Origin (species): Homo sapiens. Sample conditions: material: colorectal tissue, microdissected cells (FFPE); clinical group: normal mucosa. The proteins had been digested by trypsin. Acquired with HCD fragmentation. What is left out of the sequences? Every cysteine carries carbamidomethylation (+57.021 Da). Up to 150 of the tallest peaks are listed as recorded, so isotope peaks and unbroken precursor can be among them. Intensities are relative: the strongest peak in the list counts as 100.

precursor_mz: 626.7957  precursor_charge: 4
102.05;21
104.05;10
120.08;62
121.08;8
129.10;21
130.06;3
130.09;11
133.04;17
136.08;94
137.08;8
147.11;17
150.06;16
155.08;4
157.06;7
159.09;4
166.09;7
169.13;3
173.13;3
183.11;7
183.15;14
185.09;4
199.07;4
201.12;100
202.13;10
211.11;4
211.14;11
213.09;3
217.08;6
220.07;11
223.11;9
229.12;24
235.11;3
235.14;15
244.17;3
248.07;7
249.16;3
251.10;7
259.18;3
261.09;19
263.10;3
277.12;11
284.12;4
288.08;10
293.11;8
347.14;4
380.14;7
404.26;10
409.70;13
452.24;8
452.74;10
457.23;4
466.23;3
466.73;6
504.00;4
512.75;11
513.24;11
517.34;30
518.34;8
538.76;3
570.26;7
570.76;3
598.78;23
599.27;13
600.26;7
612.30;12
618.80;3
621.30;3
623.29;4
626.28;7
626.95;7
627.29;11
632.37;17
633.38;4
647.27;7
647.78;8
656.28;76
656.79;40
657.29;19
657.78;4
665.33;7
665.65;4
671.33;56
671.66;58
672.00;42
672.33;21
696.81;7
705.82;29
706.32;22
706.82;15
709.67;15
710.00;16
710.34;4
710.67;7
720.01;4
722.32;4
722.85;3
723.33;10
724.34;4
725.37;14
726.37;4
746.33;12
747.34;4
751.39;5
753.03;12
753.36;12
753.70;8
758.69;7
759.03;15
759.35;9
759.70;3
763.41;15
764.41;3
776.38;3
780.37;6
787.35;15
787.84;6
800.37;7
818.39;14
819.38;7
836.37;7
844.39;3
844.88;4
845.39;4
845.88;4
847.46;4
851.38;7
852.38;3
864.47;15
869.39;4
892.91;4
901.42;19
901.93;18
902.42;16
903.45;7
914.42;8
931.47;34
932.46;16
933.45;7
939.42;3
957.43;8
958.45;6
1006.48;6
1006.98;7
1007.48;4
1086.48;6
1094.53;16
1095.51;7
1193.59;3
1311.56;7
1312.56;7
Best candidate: CSVIRDSLYVDGDCTMDIRTK
Match probability: 99%
Mods: only the fixed ones | Molecular formula: C102H170N30O37S3 | Precursor mass error: +1.3 ppm | Explained intensity: 52% | Cleavages seen: 15 of 20 | Taxon: Homo sapiens | Measured neutral mass: 2503.154 Da | Residues whose order the peaks leave open: C1-S2, I4-S7, R19-T20
Peak annotations:
104.05: immonium M
129.10: y1-H2O
130.09: y1-NH3
133.04: a1
136.08: immonium Y
137.08: immonium Y 13C
147.11: y1
173.13: internal-SL-CO
183.11: internal-SL-H2O
201.12: internal-SL
202.13: internal-SL 13C
220.07: a2
229.12: internal-DI
248.07: b2
259.18: y4++
288.08: internal-DGD
347.14: b3
404.26: y3
409.70: b7++
457.23: b8-H2O++
466.23: b8++
512.75: y8++
517.34: y4
518.34: y4 13C
538.76: b9-H2O++
570.26: y9++
570.76: y9++ 13C
598.78: y10++
599.27: y10++ 13C
632.37: y5
633.38: y5 13C
647.27: y11-H2O++
647.78: y11-NH3++
656.28: y11++
656.79: y11++ 13C
657.29: y11++ 13C2
696.81: y12-H2O++
705.82: y12++
706.32: y12++ 13C
706.82: y12++ 13C2
720.01: y18+++
753.03: y19+++
753.36: y19+++ 13C
753.70: y19+++ 13C2
763.41: y6
764.41: y6 13C
787.35: y13++
800.37: b7-H2O
818.39: b7
864.47: y7
914.42: b8-NH3
931.47: b8
932.46: b8 13C
1006.48: y8-H2O
1007.48: y8-H2O 13C
1094.53: b9
1193.59: b10
1311.56: y11
1312.56: y11 13C